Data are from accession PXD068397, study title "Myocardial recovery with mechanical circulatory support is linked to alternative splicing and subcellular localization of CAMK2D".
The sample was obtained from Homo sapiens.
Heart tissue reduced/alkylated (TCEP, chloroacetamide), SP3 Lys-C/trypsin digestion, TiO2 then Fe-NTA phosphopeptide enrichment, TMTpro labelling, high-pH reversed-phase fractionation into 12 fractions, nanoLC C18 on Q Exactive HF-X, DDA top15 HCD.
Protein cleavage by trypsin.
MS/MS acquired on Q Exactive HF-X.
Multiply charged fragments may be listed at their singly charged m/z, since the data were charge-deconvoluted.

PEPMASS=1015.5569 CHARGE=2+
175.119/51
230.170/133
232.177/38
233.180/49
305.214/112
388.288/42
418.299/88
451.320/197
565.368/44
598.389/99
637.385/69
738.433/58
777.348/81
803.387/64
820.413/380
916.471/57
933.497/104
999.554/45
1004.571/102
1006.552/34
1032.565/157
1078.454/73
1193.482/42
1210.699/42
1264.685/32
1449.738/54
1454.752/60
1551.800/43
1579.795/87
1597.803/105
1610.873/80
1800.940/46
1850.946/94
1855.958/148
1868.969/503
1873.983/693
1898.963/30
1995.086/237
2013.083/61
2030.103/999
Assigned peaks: 451.320 [y1 +K[+304.2071]], 637.385 [y3 +GE], 738.433 [y4 +T], 1210.699 [y8], 1610.873 [y11 +RED], 820.413 [b4], 933.497 [b5 +L], 1032.565 [b6 +V], 1579.795 [b11], 803.387 [b4-NH3], 916.471 [b5-NH3], 1004.571 [a6], 1551.800 [a11], 1006.552 [parent-H2O^2+], 2030.103 [parent], 305.214 [whole tag]
Proposed sequence: [+304.2071]-DREDLVPYTGEK[+304.2071]
Est. probability: 99%
Modifications: a TMTpro tag on the N-terminus and a TMTpro tag on K12
Protein: Tropomodulin-1 (TMOD1, P28289)
Organism: Homo sapiens
Observed mass: 2029.099 Da